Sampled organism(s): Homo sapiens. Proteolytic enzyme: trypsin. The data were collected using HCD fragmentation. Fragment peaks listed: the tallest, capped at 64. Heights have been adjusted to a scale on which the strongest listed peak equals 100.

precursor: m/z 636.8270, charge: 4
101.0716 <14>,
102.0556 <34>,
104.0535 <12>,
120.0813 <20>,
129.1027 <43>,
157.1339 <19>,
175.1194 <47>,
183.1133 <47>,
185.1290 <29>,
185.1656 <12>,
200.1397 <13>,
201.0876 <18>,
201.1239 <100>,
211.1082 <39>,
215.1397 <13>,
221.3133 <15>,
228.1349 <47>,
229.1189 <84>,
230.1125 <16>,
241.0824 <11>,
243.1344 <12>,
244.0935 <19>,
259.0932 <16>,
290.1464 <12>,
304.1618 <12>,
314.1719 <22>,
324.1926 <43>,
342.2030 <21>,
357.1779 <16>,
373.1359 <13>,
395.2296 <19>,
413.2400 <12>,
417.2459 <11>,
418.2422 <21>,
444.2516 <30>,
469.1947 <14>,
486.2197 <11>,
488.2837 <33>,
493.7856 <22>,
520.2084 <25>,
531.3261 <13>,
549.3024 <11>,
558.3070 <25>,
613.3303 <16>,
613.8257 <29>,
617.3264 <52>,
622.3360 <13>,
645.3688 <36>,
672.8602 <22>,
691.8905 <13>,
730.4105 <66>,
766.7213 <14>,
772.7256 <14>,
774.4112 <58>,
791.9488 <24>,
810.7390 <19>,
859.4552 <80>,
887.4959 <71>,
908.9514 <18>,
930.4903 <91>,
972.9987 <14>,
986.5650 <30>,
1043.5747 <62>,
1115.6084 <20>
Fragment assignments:
mz,ion
175.1194,y1
290.1464,y2
418.2422,y3
531.3261,y4
645.3688,y5
774.4112,y6
887.4959,y7
444.2516,y7^2+
986.5650,y8
493.7856,y8^2+
1115.6084,y9
558.3070,y9^2+
622.3360,y10^2+
672.8602,y11^2+
908.9514,y15^2+
972.9987,y16^2+
772.7256,y19^3+
810.7390,y20^3+
228.1349,b2
357.1779,b3
486.2197,b4
549.3024,y9-H2O^2+
613.3303,y10-H2O^2+
613.8257,y10-NH3^2+
211.1082,b2-NH3
469.1947,b4-NH3
200.1397,a2
324.1926,internal EVL-H2O
342.2030,internal EVL
373.1359,internal NEE
101.0716,immonium Q
102.0556,immonium E
Assignment: LNEELKVDEETQEVLENLKDR with an M+1 precursor (fairly high)
Modified residues: none
Elemental formula: C107H179N29O42
Monoisotopic mass: 2542.2762 Da
Cleavages seen: 17 of 20
Measured neutral mass: 2543.279 Da (M+1 peak)
Order not shown by the fragments: V7-E10